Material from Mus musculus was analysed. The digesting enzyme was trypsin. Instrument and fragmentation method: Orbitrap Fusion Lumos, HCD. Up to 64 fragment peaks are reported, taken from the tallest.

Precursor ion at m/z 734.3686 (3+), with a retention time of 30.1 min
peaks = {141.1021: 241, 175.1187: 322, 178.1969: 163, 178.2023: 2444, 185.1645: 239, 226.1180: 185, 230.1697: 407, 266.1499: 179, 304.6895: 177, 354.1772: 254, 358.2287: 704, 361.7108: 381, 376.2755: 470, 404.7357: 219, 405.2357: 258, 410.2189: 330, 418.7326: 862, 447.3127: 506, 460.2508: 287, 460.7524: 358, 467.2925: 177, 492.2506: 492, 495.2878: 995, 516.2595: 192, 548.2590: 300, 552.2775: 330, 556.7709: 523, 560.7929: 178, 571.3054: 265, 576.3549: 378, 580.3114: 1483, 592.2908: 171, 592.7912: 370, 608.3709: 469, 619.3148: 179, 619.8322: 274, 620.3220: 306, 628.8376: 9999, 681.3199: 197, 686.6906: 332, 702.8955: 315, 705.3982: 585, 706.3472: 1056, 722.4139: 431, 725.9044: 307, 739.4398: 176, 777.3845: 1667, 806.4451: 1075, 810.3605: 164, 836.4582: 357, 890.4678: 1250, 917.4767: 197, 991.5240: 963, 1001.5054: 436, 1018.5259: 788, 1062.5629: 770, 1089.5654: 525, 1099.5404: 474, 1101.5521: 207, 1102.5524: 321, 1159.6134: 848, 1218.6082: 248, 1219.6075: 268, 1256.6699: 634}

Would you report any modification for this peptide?
Yes. Modification list: a TMT 6/10/11-plex tag on the N-terminus and oxidation on M6.

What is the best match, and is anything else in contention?
[TMT6plex]-QHLNNM[Oxidation]EAQLASQSTQR
Estimated confidence: near certain, 99%

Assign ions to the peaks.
[(777.38, "y7"), (890.47, "y8"), (706.35, "y6"), (495.29, "b2"), (418.73, "b5++"), (1018.53, "y9"), (358.23, "b1"), (1089.57, "y10"), (556.77, "b7++"), (492.25, "b6++"), (608.37, "b3"), (1001.51, "y9-NH3"), (722.41, "b4"), (230.17, "cleaved tag"), (361.71, "b4++"), (836.46, "b5"), (410.22, "b5-NH3++"), (175.12, "y1"), (548.26, "b7-NH3++"), (1219.61, "y11 iso1"), (1218.61, "y11"), (619.31, "y5"), (304.69, "b3++"), (467.29, "a2"), (592.29, "b8++")]

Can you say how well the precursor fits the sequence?
theoretical_mz=734.3692; error=-0.8 ppm.

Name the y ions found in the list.
y1, y5, y6, y7, y8, y9, y10 and y11.

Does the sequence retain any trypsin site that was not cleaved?
No site was missed.

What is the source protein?
Nucleoprotein TPR (Tpr, F6ZDS4), residues 980 to 996.